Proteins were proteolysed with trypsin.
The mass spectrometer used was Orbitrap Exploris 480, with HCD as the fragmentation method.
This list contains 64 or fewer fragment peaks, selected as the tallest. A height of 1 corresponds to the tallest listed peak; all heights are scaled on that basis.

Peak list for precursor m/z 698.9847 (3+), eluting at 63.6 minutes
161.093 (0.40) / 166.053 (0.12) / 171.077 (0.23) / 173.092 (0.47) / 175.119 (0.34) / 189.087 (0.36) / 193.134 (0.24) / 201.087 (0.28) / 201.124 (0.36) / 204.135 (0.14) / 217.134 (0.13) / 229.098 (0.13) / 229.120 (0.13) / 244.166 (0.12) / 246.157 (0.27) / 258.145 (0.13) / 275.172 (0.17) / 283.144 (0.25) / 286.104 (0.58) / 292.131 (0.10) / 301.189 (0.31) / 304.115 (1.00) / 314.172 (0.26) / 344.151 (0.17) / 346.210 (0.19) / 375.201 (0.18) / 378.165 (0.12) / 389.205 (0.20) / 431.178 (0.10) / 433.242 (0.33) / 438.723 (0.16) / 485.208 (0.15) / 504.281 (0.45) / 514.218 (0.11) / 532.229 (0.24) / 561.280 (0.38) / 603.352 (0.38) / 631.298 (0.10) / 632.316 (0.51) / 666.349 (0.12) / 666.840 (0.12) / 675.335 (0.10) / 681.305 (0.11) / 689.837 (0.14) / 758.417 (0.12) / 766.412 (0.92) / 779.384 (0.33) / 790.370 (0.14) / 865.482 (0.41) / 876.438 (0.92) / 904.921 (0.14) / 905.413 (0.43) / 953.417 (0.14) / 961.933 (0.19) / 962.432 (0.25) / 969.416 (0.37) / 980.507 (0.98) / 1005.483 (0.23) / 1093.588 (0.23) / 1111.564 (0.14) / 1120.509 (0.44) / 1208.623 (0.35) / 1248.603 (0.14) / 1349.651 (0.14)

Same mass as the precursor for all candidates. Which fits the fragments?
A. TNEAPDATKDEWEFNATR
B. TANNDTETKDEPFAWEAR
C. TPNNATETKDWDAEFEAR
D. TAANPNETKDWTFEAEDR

B (TANNDTETKDEPFAWEAR).

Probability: 0.99
Peak identities:
173.092	b2
175.119	y1
246.157	y2
375.201	y3
438.723	y7^2
561.280	y4
632.316	y5
675.335	y11^2
779.384	y6
790.370	y13^2
876.438	y7
953.417	y16-17^2
961.933	y16^2
962.432	y16^2+i
1005.483	y8
1120.509	y9
1248.603	y10
1349.651	y11
Likely also present: TSDIDVYVASAQK (2+, m/z 698.85): b2 189.087, y2 275.172, b3 304.115, y3 346.210, y4 433.242, y5 504.281, b5 532.229, y6 603.352, b6 631.298, y7 766.412, y8 865.482, y9 980.507, y10 1093.588, y11 1208.623